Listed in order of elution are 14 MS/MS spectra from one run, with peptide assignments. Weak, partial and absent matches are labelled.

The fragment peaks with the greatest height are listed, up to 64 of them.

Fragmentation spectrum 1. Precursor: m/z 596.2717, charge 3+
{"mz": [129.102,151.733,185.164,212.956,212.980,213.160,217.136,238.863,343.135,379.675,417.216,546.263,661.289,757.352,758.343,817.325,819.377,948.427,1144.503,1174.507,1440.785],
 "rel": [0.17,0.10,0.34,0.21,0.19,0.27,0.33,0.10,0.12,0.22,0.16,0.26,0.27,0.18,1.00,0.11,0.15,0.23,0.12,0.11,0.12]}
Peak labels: 546.263 [y5]; 661.289 [y6 +D]; 758.343 [y7 +P]; 379.675 [y7^2+]; 213.160 [b2 +LV]; 185.164 [a2]
Candidate: LVAGEMGQNEPDQ[+0.9840]GGQR
Confidence: 85%
Other candidates: LVAGEMGQNEPDQGGQ[+0.9840]R, 5%
The doubt is over which residue is modified.

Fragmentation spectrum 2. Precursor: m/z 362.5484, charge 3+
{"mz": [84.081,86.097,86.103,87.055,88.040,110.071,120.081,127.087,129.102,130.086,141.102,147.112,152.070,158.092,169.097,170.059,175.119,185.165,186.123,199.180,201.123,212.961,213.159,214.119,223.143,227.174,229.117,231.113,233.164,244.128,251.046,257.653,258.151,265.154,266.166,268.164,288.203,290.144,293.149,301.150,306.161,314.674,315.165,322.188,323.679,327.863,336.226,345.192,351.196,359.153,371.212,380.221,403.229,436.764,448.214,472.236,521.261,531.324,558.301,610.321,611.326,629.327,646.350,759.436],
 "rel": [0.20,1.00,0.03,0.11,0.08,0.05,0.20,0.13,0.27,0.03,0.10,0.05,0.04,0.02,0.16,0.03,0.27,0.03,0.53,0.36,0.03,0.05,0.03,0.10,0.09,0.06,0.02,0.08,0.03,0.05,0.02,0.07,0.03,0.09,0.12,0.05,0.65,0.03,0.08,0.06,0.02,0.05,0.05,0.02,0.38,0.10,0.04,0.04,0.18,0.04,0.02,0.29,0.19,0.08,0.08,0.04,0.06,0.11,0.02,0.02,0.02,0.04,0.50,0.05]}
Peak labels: 175.119 [y1 +R]; 288.203 [y2 +I]; 403.229 [y3 +D]; 531.324 [y4 +K]; 266.166 [y4^2+]; 646.350 [y5 +N[+0.9840]]; 323.679 [y5^2+]; 759.436 [y6 +I]; 380.221 [y6^2+]; 436.764 [y7^2+ +L]; 214.119 [b2 +NV]; 158.092 [y1-NH3]; 257.653 [y4-NH3^2+]; 629.327 [y5-NH3]; 314.674 [y5-H2O^2+]; 315.165 [y5-NH3^2+]; 371.212 [y6-H2O^2+]; 87.055 [a1]; 186.123 [a2]; 185.165 [int VL-CO]; 199.180 [int LI-CO]; 201.123 [int IN[+0.9840]-CO]; 213.159 [int VL]; 227.174 [int LI]; 229.117 [int IN[+0.9840]]; 244.128 [int N[+0.9840]K]; 359.153 [int N[+0.9840]KD]; 472.236 [int IN[+0.9840]KD]; 84.081 [imm K-NH3]; 86.097 [imm L/I]; 88.040 [imm D]
Candidate: NVLIN[+0.9840]KDIR
Confidence: 99%

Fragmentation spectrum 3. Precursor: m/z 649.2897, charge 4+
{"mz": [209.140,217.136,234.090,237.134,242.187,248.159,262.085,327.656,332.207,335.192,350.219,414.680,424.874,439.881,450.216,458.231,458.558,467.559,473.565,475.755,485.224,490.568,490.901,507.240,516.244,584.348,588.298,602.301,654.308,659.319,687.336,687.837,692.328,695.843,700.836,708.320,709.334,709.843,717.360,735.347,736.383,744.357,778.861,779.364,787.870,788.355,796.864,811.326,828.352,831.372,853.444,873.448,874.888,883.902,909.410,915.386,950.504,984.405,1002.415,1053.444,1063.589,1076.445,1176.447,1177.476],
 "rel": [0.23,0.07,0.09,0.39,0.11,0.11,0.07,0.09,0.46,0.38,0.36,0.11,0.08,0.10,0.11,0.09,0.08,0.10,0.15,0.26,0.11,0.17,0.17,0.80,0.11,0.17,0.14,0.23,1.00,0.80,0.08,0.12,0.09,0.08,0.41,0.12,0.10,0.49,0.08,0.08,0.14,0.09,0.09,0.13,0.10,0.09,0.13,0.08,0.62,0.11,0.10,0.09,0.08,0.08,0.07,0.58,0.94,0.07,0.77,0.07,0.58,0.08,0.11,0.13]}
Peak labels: 248.159 [y2 +TK]; 335.192 [y3 +S]; 450.216 [y4 +D]; 507.240 [y5 +G]; 654.308 [y6 +F]; 327.656 [y6^2+]; 828.352 [y7 +C[+71.0371]]; 414.680 [y7^2+]; 915.386 [y8 +S]; 1002.415 [y9 +S]; 242.187 [b2 +LK]; 873.448 [b7]; 602.301 [b10^2+ +SGW]; 659.319 [b11^2+ +N]; 439.881 [b11^3+]; 709.843 [b12^2+ +T]; 473.565 [b12^3+]; 796.864 [b13^2+ +C[+71.0371]]; 883.902 [b15^2+ +SS]; 811.326 [y7-NH3]; 984.405 [y9-H2O]; 700.836 [b12-H2O^2+]; 787.870 [b13-H2O^2+]; 788.355 [b13-NH3^2+]; 831.372 [b14-H2O^2+]; 874.888 [b15-H2O^2+]; 234.090 [int C[+71.0371]S-CO]; 262.085 [int C[+71.0371]S]
Candidate: LKDELHHSGWNTC[+71.0371]SSC[+71.0371]FGDSTK
Confidence: 99%

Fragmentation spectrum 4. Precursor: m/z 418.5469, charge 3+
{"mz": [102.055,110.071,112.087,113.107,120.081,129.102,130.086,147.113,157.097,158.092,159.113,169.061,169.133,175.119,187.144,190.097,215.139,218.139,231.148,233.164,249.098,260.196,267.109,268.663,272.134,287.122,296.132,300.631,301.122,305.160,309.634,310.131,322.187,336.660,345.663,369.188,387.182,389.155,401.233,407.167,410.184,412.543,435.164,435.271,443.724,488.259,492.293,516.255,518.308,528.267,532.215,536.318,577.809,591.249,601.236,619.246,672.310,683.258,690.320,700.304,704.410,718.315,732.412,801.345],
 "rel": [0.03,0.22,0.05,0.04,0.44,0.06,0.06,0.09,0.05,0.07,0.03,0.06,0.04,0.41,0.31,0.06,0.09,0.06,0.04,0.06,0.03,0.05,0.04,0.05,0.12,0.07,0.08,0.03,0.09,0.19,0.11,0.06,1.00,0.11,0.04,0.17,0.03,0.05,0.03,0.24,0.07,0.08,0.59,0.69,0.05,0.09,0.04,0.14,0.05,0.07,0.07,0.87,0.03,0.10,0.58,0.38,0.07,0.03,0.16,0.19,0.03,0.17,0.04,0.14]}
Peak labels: 175.119 [y1 +R]; 322.187 [y2 +F]; 435.271 [y3 +L]; 218.139 [y3^2+]; 536.318 [y4 +T]; 268.663 [y4^2+]; 704.410 [y6 +S[-18.0106]V]; 401.233 [y7^2+ +P]; 619.246 [b6]; 718.315 [b7 +V]; 410.184 [b8^2+ +T]; 158.092 [y1-NH3]; 305.160 [y2-NH3]; 518.308 [y4-H2O]; 169.061 [b2-H2O]; 435.164 [b4-H2O]; 532.215 [b5-H2O]; 601.236 [b6-H2O]; 301.122 [b6-H2O^2+]; 700.304 [b7-H2O]; 801.345 [b8-H2O]; 102.055 [a1]; 591.249 [a6]; 690.320 [a7]; 412.543 [precursor-H2O^3+]; 187.144 [int TL-CO]; 215.139 [int TL]; 249.098 [int EH-H2O]; 267.109 [int EH]; 110.071 [imm H]; 112.087 [imm R-NH3]; 120.081 [imm F]
Candidate: EGEHPS[-18.0106]VTLFR
Confidence: 80%

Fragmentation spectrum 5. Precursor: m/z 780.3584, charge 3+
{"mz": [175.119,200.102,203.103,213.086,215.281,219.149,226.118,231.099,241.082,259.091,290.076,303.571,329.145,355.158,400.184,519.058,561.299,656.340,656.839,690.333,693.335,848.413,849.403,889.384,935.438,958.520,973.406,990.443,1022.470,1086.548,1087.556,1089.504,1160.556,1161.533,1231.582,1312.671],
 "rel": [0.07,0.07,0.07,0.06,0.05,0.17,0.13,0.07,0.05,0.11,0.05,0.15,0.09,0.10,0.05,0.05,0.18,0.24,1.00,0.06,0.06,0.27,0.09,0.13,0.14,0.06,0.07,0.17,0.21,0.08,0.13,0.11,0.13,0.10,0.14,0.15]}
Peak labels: 175.119 [y1 +R]; 561.299 [y5]; 690.333 [y6 +E]; 848.413 [y8 +GT]; 935.438 [y9 +S]; 1022.470 [y10 +S]; 259.091 [b2 +EE]; 973.406 [b9]; 241.082 [b2-H2O]; 231.099 [a2]; 329.145 [int NDV]
Candidate: EEVGTNDVEITESSGTEGTEVR isolated at M+1
Confidence: 90%

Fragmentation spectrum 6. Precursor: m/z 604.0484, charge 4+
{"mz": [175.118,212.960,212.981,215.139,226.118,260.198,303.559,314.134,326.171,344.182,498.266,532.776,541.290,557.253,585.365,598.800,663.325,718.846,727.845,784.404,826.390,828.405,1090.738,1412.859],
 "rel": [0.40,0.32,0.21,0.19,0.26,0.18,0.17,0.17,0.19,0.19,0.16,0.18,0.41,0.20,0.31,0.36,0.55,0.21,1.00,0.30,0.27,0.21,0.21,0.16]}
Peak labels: 175.118 [y1 +R]; 498.266 [y4 +PPE]; 541.290 [y9^2+]; 598.800 [y10^2+ +D]; 663.325 [y11^2+ +E]; 727.845 [y12^2+ +E]; 557.253 [b5]; 532.776 [y9-NH3^2+]; 718.846 [y12-H2O^2+]; 226.118 [b2-H2O]; 826.390 [b8-H2O]; 314.134 [int PES]
Candidate: DKPESLSSLEEDQEAVRPPER isolated at M+2
Confidence: 90%

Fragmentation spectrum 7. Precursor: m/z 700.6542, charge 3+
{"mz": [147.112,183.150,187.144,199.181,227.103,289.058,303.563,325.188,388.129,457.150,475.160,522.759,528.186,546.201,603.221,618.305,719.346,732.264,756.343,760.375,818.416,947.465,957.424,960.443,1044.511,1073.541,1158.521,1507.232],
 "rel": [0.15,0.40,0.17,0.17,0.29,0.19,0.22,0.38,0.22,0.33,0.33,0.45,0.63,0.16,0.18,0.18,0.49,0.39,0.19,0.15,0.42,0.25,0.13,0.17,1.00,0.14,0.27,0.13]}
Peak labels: 618.305 [y4]; 719.346 [y5 +T]; 818.416 [y6 +V]; 947.465 [y7 +E]; 1044.511 [y8 +P]; 522.759 [y8^2+]; 289.058 [b2 +HC[+47.9847]]; 388.129 [b3 +V]; 475.160 [b4 +S]; 546.201 [b5 +A]; 603.221 [b6 +G]; 732.264 [b7 +E]; 457.150 [b4-H2O]; 528.186 [b5-H2O]; 227.103 [int EP]; 325.188 [int PIN]
Candidate: HC[+47.9847]VSAGEPINPEVTEQWR
Confidence: 90%

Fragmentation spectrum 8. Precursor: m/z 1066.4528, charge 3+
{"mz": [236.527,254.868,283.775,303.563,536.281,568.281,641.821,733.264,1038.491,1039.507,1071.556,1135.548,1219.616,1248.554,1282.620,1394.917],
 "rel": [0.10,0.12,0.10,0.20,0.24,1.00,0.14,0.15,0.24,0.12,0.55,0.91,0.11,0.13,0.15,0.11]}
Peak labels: 1038.491 [y9]; 1135.548 [y10 +P]; 568.281 [y10^2+]; 1282.620 [y11 +F]; 641.821 [y11^2+]; 733.264 [b5]; 1071.556 [y10-CH4SO]; 536.281 [y10-CH4SO^2+]
Candidate: NWC[+71.0371]EEQYSGGC[+71.0371]YTSYFPPGIM[+15.9949]TQYGR isolated at M+2
Confidence: 50%
Other candidates: NWC[+71.0371]EEQYSGGC[+71.0371]YTSYFPP[+15.9949]GIMTQYGR isolated at M+2, 10%
The doubt is over which residue is modified.

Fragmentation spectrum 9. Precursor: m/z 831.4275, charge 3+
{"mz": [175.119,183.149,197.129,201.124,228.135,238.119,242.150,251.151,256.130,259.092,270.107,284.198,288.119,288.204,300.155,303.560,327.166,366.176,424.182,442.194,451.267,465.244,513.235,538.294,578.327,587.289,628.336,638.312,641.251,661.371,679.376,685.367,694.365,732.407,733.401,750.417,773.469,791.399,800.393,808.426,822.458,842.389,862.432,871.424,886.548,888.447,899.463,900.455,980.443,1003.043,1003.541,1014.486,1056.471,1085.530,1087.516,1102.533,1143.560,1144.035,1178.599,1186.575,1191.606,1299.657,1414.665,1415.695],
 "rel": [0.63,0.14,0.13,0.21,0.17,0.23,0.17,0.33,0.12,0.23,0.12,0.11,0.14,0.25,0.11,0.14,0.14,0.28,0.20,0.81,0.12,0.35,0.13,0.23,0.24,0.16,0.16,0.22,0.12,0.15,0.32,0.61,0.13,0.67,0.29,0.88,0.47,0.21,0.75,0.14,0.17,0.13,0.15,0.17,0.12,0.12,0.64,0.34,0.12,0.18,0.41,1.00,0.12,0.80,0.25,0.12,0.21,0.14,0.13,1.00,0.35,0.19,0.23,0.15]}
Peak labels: 175.119 [y1 +R]; 288.204 [y2 +L]; 451.267 [y3 +Y]; 538.294 [y4 +S]; 685.367 [y5 +F]; 800.393 [y6 +D]; 899.463 [y7 +V]; 1014.486 [y8 +D]; 1085.530 [y9 +A]; 1186.575 [y10 +T]; 1299.657 [y11 +L]; 1414.665 [y12 +D]; 251.151 [b2 +LH]; 366.176 [b3 +D]; 465.244 [b4 +V]; 578.327 [b5 +L]; 679.376 [b6 +T]; 750.417 [b7 +A]; 1191.606 [b12]; 661.371 [b6-H2O]; 732.407 [b7-H2O]; 587.289 [b12-H2O^2+]; 694.365 [b14-H2O^2+]; 238.119 [int PGT-H2O]; 256.130 [int PGT]; 270.107 [int TAD-H2O]; 288.119 [int TAD]; 300.155 [int ADL]; 327.166 [int TAPG]; 442.194 [int PGTAD]
Candidate: LHDVLTAPGTADLTADVDFSYLR isolated at M+2
Confidence: 99%

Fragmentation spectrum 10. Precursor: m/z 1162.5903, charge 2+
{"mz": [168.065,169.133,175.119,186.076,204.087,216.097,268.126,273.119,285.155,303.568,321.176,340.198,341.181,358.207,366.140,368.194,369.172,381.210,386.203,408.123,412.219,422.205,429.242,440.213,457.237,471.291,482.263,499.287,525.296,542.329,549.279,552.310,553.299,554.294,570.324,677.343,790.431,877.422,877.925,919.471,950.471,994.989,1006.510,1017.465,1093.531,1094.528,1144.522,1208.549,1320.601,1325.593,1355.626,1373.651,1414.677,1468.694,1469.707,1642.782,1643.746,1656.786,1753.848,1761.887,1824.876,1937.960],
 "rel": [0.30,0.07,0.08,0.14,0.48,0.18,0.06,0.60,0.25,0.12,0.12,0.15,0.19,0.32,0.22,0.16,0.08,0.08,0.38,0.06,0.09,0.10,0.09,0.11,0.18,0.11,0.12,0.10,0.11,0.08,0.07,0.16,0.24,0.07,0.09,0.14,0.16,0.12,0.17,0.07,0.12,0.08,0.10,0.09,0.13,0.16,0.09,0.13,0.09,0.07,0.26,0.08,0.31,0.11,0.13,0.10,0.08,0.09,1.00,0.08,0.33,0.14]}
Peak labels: 321.176 [y3 +SSK]; 549.279 [y5 +DL]; 677.343 [y6 +Q]; 790.431 [y7 +L]; 919.471 [y8 +E]; 1006.510 [y9 +S]; 1093.531 [y10 +S]; 1208.549 [y11 +D]; 1355.626 [y12 +F]; 1468.694 [y13 +I]; 1656.786 [y15 +ST]; 1753.848 [y16 +P]; 877.422 [y16^2+]; 1824.876 [y17 +A]; 1937.960 [y18 +I]; 216.097 [b2 +TN]; 273.119 [b3 +G]; 386.203 [b4 +I]; 499.287 [b5 +I]; 570.324 [b6 +A]; 368.194 [b4-H2O]; 369.172 [b4-NH3]; 482.263 [b5-NH3]; 552.310 [b6-H2O]; 553.299 [b6-NH3]; 358.207 [a4]; 471.291 [a5]; 542.329 [a6]; 285.155 [int NGI]; 877.925 [y16^2+ 13C]; 1094.528 [y10 13C]; 1469.707 [y13 13C]
Candidate: TNGIIAPSTIFDSSELQDLSSK isolated at M+1
Confidence: 99%

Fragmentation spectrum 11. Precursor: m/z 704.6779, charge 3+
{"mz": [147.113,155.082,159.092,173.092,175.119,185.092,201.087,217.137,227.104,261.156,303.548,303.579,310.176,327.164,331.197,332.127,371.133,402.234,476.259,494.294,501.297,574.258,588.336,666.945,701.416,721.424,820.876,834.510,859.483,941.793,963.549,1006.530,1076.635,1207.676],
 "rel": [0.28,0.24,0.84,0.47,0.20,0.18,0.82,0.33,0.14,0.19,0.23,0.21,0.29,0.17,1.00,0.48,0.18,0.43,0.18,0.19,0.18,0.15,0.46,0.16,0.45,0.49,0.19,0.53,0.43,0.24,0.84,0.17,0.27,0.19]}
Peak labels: 147.113 [y1 +K]; 331.197 [y3 +PS]; 402.234 [y4 +A]; 501.297 [y5 +V]; 588.336 [y6 +S]; 701.416 [y7 +L]; 859.483 [y9 +SA]; 1006.530 [y10 +M[+15.9949]]; 371.133 [b3-H2O]; 159.092 [imm W]
Candidate: DSWNSGIITMM[+15.9949]SALSVAPSK isolated at M+1
Confidence: 80%
Other candidates: DSWNSGIITM[+15.9949]MSALSVAPSK isolated at M+1, 5%
The doubt is over which residue is modified.

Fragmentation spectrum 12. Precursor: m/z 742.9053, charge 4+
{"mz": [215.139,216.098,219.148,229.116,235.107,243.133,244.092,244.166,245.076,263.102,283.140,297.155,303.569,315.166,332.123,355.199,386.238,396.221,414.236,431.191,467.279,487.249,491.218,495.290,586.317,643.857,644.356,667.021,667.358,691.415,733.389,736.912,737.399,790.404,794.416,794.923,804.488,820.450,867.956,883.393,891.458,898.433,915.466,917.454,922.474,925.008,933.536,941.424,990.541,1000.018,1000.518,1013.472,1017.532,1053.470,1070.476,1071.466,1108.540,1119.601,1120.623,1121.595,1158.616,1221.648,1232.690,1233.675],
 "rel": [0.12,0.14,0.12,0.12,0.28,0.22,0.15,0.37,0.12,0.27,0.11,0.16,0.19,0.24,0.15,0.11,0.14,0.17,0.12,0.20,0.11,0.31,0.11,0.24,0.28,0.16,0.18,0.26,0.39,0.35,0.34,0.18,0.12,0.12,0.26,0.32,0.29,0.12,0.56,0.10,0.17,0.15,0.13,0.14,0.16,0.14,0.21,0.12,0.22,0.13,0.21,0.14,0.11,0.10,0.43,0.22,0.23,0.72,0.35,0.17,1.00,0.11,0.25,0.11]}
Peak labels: 244.166 [y2 +PK]; 487.249 [y4 +DQ]; 586.317 [y5 +V]; 733.389 [y6 +F]; 891.458 [y8 +SA]; 1158.616 [y11 +PGL]; 643.857 [y12^2+ +K]; 736.912 [y14^2+ +SV]; 794.416 [y15^2+ +D]; 867.956 [y16^2+ +F]; 1017.532 [y19^2+ +GEI]; 495.290 [b5]; 691.415 [b7 +PV]; 804.488 [b8 +L]; 933.536 [b9 +E]; 1119.601 [b11 +GE]; 1232.690 [b12 +I]; 355.199 [y3-NH3]; 215.139 [int LE-CO]; 216.098 [int DQ-CO]; 235.107 [int FD-CO]; 243.133 [int LE]; 244.092 [int DQ]; 263.102 [int FD]; 283.140 [int PGQ]; 396.221 [int PGQL]; 644.356 [y12^2+ 13C]; 794.923 [y15^2+ 13C]
Candidate: VPGQLPVLEGEIFDSVKPGLSAFVDQPK isolated at M+2
Confidence: 99%

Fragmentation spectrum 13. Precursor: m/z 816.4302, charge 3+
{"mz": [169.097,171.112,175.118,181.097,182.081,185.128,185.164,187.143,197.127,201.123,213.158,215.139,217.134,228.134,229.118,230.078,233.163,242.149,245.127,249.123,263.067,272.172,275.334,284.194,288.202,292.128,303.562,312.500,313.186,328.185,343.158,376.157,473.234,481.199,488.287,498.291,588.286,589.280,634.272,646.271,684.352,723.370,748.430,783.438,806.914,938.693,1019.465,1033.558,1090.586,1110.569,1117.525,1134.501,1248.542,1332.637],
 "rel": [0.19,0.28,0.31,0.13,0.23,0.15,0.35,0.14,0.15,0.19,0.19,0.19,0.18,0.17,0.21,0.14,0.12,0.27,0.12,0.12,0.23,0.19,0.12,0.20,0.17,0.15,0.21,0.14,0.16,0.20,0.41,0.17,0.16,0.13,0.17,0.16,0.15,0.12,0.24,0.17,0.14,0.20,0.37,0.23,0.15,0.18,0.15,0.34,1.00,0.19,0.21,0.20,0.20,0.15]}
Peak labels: 175.118 [y1 +R]; 288.202 [y2 +L]; 488.287 [y4 +EA]; 748.430 [y6 +FL]; 1033.558 [y9 +GDI]; 1090.586 [y10 +G]; 213.158 [b2 +LV]; 185.164 [a2]; 230.078 [int GGD]; 328.185 [int VID]; 343.158 [int GGDI]
Candidate: LVGSGGVN[+0.9840]VVIDM[+15.9949]VGGDIFLEALR
Confidence: 50%
Other candidates: LVGSGGVNVVIDM[+15.9949]VGGDIFLEALR isolated at M+1, 40%
Either deamidation, or the instrument picked a heavier isotope.

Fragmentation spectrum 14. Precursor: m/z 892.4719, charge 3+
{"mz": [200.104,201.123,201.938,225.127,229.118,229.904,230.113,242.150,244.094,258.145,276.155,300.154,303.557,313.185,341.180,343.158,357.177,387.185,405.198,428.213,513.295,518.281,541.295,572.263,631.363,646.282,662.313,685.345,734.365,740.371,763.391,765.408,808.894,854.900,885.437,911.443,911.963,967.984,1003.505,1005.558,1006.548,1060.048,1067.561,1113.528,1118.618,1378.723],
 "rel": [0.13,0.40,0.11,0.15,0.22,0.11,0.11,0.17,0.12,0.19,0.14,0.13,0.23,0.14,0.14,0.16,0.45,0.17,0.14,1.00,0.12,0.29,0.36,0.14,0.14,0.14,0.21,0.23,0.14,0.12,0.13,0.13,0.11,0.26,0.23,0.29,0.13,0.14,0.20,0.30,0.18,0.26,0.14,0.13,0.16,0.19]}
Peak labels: 276.155 [y2 +EK]; 405.198 [y3 +E]; 518.281 [y4 +L]; 631.363 [y5 +L]; 1005.558 [y8 +FNL]; 1378.723 [y11 +EMI]; 1067.561 [y19^2+]; 229.118 [b2 +DI]; 357.177 [b3 +Q]; 428.213 [b4 +A]; 541.295 [b5 +L]; 258.145 [y2-H2O]; 387.185 [y3-H2O]; 201.123 [a2]; 200.104 [int QA]; 230.113 [int TQ]; 242.150 [int IQ]; 313.185 [int IQA]; 343.158 [int PTGS]; 572.263 [int PTGSTQ]
Candidate: DIQALPTGSTQLAEMIFNLLLEEK isolated at M+1
Confidence: 90%

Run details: Species sampled: Bos taurus. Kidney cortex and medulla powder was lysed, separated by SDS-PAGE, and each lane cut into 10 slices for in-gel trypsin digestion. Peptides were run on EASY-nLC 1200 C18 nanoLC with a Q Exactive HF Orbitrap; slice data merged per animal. Conditions of this sample: strain: German Holstein; material: kidney cortex and medulla; medium: total mixed ration, 15% crude protein. Proteins were subjected to digestion with trypsin. Acquired on Q Exactive HF.